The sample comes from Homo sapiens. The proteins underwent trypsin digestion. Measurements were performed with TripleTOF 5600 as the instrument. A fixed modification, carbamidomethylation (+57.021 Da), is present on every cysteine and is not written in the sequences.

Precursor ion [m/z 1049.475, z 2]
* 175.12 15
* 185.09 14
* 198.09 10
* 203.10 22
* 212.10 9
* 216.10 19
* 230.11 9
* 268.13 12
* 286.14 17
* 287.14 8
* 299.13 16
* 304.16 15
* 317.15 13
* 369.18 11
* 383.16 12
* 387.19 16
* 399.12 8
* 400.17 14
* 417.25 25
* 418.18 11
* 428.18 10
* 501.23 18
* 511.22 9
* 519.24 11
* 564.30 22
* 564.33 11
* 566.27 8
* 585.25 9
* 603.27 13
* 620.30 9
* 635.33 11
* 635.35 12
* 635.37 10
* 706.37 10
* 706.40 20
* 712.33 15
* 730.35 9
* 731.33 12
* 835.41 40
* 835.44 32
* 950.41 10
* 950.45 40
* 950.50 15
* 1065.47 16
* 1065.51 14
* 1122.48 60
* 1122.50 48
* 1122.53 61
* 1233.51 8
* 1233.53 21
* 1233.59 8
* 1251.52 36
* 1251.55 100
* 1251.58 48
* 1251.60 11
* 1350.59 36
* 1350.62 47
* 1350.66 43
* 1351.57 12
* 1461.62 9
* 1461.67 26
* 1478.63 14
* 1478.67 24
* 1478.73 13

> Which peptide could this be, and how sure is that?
{"TTTTNTQVEGDDEAAFLER": "secure, 99%"}

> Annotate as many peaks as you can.
  175.12 y1
  185.09 b2-H2O
  198.09 int(TN-H2O)
  203.10 b2
  212.10 int(TQ-H2O)
  216.10 int(TN)
  230.11 int(TQ)
  286.14 b3-H2O
  287.14 y2-NH3
  304.16 y2
  387.19 b4-H2O
  417.25 y3
  501.23 b5-H2O
  519.24 b5
  564.30 y4
  603.27 b6-NH3
  620.30 b6
  635.35 y5
  706.40 y6
  730.35 b7-H2O
  731.33 b7-NH3
  835.44 y7
  950.45 y8
  1065.47 y9
  1122.50 y10
  1233.53 y11-H2O
  1251.55 y11
  1350.62 y12
  1461.67 y13-NH3
  1478.67 y13

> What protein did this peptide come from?
Caldesmon (CALD1, Q05682), residues 81 to 99.

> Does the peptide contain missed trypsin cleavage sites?
Missed sites: 0.